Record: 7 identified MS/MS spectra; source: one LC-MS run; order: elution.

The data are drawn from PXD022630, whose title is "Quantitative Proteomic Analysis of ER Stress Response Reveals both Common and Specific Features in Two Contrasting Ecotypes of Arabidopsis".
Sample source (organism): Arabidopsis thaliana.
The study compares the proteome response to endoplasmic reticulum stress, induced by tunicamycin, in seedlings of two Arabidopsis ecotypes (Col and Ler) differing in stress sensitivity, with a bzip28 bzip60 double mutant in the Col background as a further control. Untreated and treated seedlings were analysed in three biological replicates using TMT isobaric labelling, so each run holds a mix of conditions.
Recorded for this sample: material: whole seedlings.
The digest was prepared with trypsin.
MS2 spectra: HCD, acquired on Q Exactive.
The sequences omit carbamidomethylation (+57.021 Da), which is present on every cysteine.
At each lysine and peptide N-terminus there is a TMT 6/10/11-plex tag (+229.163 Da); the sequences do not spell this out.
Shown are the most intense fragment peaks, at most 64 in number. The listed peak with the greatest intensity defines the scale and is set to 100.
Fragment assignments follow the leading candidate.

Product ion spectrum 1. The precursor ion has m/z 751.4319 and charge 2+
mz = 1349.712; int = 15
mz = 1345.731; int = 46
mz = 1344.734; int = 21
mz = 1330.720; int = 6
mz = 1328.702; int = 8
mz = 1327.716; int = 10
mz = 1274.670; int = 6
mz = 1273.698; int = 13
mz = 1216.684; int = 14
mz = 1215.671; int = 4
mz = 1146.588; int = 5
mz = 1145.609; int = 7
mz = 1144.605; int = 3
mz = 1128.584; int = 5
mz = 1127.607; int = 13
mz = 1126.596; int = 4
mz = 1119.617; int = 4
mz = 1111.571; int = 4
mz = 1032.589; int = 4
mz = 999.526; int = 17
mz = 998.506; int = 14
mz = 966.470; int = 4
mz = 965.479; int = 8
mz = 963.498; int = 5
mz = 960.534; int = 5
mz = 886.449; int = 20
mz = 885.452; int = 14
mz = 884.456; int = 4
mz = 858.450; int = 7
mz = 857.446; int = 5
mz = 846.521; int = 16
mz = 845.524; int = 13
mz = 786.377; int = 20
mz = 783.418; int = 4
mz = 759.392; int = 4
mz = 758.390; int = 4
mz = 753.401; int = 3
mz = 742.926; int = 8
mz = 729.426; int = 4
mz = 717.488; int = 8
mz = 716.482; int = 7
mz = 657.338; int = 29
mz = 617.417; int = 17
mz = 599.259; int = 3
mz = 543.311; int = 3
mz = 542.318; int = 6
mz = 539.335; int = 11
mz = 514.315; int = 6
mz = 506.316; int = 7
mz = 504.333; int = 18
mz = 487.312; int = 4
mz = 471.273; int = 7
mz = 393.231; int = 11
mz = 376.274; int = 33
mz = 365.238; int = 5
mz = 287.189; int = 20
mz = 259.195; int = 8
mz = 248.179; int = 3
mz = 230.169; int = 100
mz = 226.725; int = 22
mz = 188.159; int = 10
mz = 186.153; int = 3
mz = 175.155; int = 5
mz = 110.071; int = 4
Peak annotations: [(230.17, "intact tag"), (259.20, "a1"), (287.19, "b1"), (376.27, "y1"), (471.27, "b3"), (487.31, "y2-NH3"), (504.33, "y2"), (514.32, "a4"), (542.32, "b4"), (599.26, "int PSADEV"), (617.42, "y3"), (657.34, "b5"), (716.48, "y4"), (742.93, "precursor-NH3²⁺"), (758.39, "a6"), (786.38, "b6"), (845.52, "y5"), (857.45, "a7"), (885.45, "b7"), (1126.60, "b9"), (1215.67, "y9")]
Matches:
1. GPSADEVLQK (prob. 99%)
Modified residues: only the fixed ones
Chemical formula: C60[13C]8H114N14[15N]2O21
Share of listed intensity explained: 46%
Observed mass: 1500.849 Da

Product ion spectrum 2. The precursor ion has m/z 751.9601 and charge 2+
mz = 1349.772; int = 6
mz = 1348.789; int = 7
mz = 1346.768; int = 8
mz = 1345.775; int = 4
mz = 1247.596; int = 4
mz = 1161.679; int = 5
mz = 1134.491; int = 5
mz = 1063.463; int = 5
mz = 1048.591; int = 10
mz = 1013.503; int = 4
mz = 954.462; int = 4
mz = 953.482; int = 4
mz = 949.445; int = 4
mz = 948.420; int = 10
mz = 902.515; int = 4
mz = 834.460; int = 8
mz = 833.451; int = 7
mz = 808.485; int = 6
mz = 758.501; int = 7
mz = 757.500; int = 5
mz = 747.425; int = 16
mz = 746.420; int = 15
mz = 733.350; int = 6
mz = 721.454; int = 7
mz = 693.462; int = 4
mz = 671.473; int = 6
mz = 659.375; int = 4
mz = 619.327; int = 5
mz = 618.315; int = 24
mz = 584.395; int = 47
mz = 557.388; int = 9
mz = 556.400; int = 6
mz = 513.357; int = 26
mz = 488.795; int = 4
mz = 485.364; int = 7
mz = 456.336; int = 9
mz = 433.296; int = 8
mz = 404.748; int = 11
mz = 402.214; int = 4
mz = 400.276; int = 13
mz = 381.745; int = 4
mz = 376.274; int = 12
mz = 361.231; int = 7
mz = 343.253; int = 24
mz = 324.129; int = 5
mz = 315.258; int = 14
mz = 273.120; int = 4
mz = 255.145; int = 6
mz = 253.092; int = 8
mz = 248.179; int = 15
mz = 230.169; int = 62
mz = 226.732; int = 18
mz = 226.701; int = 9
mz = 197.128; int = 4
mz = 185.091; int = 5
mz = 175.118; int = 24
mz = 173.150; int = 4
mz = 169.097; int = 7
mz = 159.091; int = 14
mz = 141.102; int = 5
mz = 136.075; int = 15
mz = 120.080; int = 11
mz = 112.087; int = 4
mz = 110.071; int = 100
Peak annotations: [(230.17, "intact tag"), (315.26, "a1"), (343.25, "b1"), (376.27, "y1"), (433.30, "y2"), (456.34, "b2"), (557.39, "b3"), (746.42, "y5"), (757.50, "b5"), (833.45, "y6"), (834.46, "y6 M+1")]
Matches:
1. LITLSPSEGK (prob. 90%)
Modified residues: only the fixed ones
Chemical formula: C62[13C]8H121N13[15N]2O20
Share of listed intensity explained: 24%
From protein: Large ribosomal RNA subunit accumulation protein YCED homolog 2, chloroplastic (At3g19800, Q9C5M1)
Observed mass: 1501.906 Da
Further peaks fit a co-eluting peptide: IGIAHSPAWFEAHDLADSQDGASIDR (4+), giving y1 175.12, b2 400.28, b3 513.36, b4 584.40, y6 618.32, b5 721.45, y7 733.35, b6 808.49, y10 1063.46, y11 1134.49, y12 1247.60

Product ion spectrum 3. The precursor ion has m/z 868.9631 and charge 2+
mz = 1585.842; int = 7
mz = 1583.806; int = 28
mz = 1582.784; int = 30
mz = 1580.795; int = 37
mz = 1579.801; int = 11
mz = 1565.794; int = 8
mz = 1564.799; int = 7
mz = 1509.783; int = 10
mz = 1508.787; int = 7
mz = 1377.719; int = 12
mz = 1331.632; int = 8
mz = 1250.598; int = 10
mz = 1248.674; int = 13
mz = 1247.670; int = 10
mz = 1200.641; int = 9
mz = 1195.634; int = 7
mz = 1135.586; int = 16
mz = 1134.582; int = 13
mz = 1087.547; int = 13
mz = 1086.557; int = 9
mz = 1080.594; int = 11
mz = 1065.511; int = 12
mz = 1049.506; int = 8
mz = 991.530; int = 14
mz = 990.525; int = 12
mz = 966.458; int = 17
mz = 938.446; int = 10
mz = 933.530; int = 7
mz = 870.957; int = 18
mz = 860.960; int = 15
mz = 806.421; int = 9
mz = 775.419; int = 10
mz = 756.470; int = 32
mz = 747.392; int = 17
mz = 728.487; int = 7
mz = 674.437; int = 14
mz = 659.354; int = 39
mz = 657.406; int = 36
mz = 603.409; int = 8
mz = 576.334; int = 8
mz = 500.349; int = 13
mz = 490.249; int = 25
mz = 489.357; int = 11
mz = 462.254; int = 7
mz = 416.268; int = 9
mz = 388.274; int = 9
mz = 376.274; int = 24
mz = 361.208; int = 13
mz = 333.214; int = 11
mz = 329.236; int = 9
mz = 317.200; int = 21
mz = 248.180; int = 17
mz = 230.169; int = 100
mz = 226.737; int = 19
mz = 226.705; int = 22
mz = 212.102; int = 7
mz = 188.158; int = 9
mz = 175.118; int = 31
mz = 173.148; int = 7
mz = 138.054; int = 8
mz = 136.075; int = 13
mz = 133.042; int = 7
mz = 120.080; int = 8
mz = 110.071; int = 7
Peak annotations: [(136.08, "imm Y"), (175.12, "y1"), (230.17, "intact tag"), (333.21, "a1"), (361.21, "b1"), (462.25, "a2"), (490.25, "b2"), (747.39, "b5"), (990.53, "y9"), (991.53, "y9 M+1"), (1134.58, "y11"), (1135.59, "y11 M+1"), (1247.67, "y12"), (1248.67, "y12 M+1")]
Matches:
1. MEIGSPNAGLLYSR (prob. 90%)
Modified residues: only the fixed ones
Chemical formula: C73[13C]4H126N19[15N]O23S
Share of listed intensity explained: 30%
Observed mass: 1735.912 Da

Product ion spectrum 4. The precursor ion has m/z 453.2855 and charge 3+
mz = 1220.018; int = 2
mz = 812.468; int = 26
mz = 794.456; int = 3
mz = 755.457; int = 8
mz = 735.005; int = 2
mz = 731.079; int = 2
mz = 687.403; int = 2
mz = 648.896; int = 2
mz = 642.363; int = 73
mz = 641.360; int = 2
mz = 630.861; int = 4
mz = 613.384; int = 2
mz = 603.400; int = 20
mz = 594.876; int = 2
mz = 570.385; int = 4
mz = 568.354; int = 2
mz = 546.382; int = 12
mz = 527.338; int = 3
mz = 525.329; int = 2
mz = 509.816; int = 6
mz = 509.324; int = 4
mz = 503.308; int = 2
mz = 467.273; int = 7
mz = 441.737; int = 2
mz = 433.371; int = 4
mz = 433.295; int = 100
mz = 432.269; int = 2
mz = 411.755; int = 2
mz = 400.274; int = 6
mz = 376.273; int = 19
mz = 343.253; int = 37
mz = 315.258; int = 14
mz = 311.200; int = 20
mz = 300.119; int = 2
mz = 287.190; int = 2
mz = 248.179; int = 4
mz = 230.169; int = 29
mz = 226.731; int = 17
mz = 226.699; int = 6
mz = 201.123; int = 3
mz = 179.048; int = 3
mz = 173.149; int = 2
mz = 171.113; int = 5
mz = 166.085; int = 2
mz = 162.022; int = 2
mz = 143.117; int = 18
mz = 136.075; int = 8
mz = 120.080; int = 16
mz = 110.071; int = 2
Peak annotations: [(143.12, "int LG-CO"), (171.11, "int LG"), (230.17, "intact tag"), (300.12, "int PSD"), (315.26, "a1"), (343.25, "b1"), (376.27, "y1"), (433.30, "y2"), (509.32, "b3-H2O"), (527.34, "b3"), (546.38, "y3"), (603.40, "y4"), (642.36, "b4"), (794.46, "b6-H2O"), (812.47, "b6")]
Matches:
1. LPSDLGLGK (prob. 99%)
Modified residues: only the fixed ones
Chemical formula: C56[13C]8H110N12[15N]2O17
Share of listed intensity explained: 70%
From protein: Putative ribosomal large subunit pseudouridine synthase SVR1, chloroplastic (SVR1, Q8L960)
Observed mass: 1356.835 Da

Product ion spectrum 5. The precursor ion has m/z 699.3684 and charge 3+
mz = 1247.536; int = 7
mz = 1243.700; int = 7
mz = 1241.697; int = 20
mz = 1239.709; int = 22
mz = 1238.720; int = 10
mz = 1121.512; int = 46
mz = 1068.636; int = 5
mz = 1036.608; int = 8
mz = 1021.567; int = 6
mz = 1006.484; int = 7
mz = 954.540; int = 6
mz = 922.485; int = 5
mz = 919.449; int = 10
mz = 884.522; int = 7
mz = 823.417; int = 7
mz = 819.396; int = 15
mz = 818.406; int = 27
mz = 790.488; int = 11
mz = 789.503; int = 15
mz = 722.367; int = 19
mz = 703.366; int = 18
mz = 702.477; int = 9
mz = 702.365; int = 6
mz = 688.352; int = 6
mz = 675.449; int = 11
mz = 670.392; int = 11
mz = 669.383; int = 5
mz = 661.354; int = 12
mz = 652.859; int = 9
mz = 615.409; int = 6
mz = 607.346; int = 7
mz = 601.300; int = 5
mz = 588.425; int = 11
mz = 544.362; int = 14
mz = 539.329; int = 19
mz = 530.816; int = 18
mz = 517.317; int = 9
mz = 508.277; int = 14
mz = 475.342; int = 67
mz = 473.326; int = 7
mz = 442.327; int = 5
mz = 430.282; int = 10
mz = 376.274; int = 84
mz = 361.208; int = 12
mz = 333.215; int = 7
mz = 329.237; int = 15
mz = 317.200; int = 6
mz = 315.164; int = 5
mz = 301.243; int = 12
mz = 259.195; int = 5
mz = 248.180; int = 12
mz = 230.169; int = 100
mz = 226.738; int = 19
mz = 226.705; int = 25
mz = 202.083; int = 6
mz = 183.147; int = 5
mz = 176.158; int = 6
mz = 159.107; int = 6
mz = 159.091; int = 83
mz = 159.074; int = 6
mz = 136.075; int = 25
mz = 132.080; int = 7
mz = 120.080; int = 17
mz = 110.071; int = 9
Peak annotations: [(159.09, "imm W"), (202.08, "int SN"), (230.17, "intact tag"), (315.16, "int SNL"), (317.20, "b1"), (376.27, "y1"), (430.28, "b2"), (475.34, "y2"), (517.32, "b3"), (588.43, "y3"), (688.35, "y10-H2O²⁺"), (702.48, "y4"), (789.50, "y5"), (818.41, "b6"), (819.40, "b6 M+1"), (919.45, "b7"), (1006.48, "b8"), (1121.51, "b9")]
Matches:
1. SISGEDTSDWSNLVK (prob. 99%)
Modified residues: only the fixed ones
Chemical formula: C85[13C]8H148N20[15N]2O32
Share of listed intensity explained: 51%
Observed mass: 2095.083 Da

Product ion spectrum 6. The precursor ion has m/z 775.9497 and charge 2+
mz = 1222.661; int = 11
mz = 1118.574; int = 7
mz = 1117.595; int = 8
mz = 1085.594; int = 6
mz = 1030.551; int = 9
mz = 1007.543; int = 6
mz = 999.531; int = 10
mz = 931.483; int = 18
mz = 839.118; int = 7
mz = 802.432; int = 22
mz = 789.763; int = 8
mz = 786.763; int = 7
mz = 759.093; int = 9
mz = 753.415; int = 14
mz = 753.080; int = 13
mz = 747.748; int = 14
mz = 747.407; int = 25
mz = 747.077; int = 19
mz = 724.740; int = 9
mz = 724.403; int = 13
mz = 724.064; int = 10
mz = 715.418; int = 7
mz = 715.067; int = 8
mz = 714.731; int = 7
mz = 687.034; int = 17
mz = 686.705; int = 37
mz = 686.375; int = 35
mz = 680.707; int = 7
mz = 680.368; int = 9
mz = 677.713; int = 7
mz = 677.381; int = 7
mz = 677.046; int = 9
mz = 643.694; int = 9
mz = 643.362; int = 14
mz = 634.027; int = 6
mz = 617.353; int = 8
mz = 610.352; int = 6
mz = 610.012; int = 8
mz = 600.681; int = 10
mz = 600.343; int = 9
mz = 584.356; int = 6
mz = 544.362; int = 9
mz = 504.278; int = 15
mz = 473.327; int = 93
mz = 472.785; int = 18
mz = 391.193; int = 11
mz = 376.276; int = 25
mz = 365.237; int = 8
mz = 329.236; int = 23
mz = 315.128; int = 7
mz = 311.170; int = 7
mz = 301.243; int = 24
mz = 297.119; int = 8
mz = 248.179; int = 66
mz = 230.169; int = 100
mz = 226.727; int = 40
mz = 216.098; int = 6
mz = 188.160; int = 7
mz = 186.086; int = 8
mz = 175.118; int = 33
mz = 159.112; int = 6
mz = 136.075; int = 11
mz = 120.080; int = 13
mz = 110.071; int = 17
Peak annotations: [(120.08, "imm F"), (230.17, "intact tag"), (301.24, "a1"), (329.24, "b1"), (376.28, "y1"), (473.33, "y2"), (544.36, "y3"), (1007.54, "b7"), (1222.66, "y9")]
Matches:
1. VPEGFTFAPK (prob. 90%)
Modified residues: only the fixed ones
Chemical formula: C69[13C]8H117N13[15N]2O18
Share of listed intensity explained: 30%
Observed mass: 1549.885 Da

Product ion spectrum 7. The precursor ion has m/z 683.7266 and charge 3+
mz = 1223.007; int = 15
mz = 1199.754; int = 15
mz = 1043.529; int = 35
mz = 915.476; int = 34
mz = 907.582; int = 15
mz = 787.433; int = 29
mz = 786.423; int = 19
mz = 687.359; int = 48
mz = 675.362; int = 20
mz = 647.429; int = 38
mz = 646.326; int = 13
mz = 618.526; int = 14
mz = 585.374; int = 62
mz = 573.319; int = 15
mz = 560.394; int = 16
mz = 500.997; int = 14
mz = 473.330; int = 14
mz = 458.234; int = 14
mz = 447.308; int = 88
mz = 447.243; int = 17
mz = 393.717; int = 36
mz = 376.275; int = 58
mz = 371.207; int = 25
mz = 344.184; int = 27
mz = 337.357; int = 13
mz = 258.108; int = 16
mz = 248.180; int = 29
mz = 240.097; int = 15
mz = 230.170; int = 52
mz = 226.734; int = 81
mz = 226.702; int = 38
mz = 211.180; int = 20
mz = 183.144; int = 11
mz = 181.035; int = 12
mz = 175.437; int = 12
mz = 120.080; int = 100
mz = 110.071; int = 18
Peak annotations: [(120.08, "imm F"), (230.17, "intact tag"), (240.10, "int EQ-H2O"), (258.11, "int EQ"), (376.28, "y1"), (447.31, "y2"), (560.39, "y3"), (573.32, "b3"), (647.43, "y4"), (687.36, "b4"), (786.42, "b5"), (907.58, "y6"), (915.48, "b6"), (1043.53, "b7")]
Matches:
1. TNQNVEQVFLSIAK (prob. 99%)
Modified residues: only the fixed ones
Chemical formula: C86[13C]8H155N21[15N]2O27
Share of listed intensity explained: 50%
From protein: Ras-related protein RABE1e (RABE1E, Q9SF91)
Observed mass: 2048.158 Da